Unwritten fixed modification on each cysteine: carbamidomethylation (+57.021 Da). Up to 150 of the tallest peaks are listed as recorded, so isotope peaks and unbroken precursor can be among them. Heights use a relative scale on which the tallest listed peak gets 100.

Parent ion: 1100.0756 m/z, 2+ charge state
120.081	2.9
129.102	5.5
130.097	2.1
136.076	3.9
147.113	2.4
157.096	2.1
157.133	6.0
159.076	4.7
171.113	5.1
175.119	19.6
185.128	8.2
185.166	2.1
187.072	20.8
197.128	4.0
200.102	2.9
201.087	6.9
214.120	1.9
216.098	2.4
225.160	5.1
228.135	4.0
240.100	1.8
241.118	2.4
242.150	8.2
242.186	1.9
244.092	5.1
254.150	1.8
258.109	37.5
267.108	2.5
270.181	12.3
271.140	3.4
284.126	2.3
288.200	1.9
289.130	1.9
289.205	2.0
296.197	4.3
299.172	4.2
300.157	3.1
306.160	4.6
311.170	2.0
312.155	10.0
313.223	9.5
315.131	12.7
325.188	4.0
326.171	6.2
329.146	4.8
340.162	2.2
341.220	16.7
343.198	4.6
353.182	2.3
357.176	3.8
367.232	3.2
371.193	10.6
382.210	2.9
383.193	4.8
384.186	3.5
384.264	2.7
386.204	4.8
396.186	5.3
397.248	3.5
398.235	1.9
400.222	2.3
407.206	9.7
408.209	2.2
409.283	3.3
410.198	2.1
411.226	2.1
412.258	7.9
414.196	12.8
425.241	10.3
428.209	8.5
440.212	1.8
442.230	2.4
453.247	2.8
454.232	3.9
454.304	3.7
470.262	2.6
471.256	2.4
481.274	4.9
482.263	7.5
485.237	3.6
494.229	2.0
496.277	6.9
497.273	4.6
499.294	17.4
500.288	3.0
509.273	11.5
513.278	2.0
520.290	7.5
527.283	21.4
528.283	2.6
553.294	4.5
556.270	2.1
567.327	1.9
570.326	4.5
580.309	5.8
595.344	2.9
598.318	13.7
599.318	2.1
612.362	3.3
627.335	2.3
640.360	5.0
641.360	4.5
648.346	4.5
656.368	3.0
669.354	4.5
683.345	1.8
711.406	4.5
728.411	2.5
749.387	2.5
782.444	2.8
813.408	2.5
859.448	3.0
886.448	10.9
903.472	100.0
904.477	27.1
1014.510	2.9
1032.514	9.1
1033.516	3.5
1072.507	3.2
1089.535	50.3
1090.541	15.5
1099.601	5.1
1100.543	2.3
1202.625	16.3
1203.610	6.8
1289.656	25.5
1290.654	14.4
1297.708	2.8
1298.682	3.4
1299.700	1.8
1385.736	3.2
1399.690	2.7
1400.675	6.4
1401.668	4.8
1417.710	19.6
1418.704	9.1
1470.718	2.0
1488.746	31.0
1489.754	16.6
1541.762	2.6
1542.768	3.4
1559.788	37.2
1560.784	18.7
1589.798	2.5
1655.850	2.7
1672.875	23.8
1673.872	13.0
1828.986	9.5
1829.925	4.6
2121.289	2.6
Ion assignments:
175.119: y1
306.160: y2
407.206: y3
520.290: y4
648.346: y5
749.387: y6
903.472: y8
1032.514: y9
1089.535: y10
1202.625: y11
1289.656: y12
1417.710: y13
1488.746: y14
1559.788: y15
1672.875: y16
1828.986: y18
187.072: b2
258.109: b3
371.193: b4
428.209: b5
527.283: b6
640.360: b7
711.406: b8
782.444: b9
289.130: y2-NH3
886.448: y8-NH3
1014.510: y9-H2O
1072.507: y10-NH3
1399.690: y13-H2O
1400.675: y13-NH3
1470.718: y14-H2O
1541.762: y15-H2O
1542.768: y15-NH3
1655.850: y16-NH3
240.100: b3-H2O
353.182: b4-H2O
410.198: b5-H2O
509.273: b6-H2O
159.076: a2
343.198: a4
400.222: a5
129.102: internal GV-CO
157.096: internal GV
157.133: internal AI-CO
171.113: internal IG
185.128: internal AI
200.102: internal AQ
201.087: internal EA
216.098: internal QS
242.150: internal QL
270.181: internal IGV
271.140: internal AAQ
284.126: internal GEP
300.157: internal IGE
341.220: internal AIGV
384.186: internal PGTQ
386.204: internal QSIG
497.273: internal PGTQL
598.318: internal PGTQLT
408.209: y3 13C
528.283: b6 13C
599.318: internal PGTQLT 13C
904.477: y8 13C
1033.516: y9 13C
1090.541: y10 13C
1290.654: y12 13C
1401.668: y13-NH3 13C
1418.704: y13 13C
1489.754: y14 13C
1560.784: y15 13C
1673.872: y16 13C
Potential peptides:
  GEAIGVIAAQSIGEPGTQLTMR	near certain, 99%
Molecular formula: C93H159N27O32S; Precursor error: +0.1 ppm; Intensity explained: 71%; Bonds covered: 19 of 21; Source protein: DNA-directed RNA polymerase subunit beta' (rpoC, B4EYU8); Residues: 912-933; Protein's organism: Proteus mirabilis; Order not fixed by the main ion series: G1-E2, P15-G16

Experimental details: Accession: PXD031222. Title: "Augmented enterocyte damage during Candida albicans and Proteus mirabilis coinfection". The study's record names Candida albicans and Proteus mirabilis HI4320. Recorded for this sample: strain: HI4320; medium: KBM cell culture medium; treatment: none (unconditioned medium); time: 5 h. The peptides result from digestion with trypsin. Instrument for these spectra: Q Exactive HF.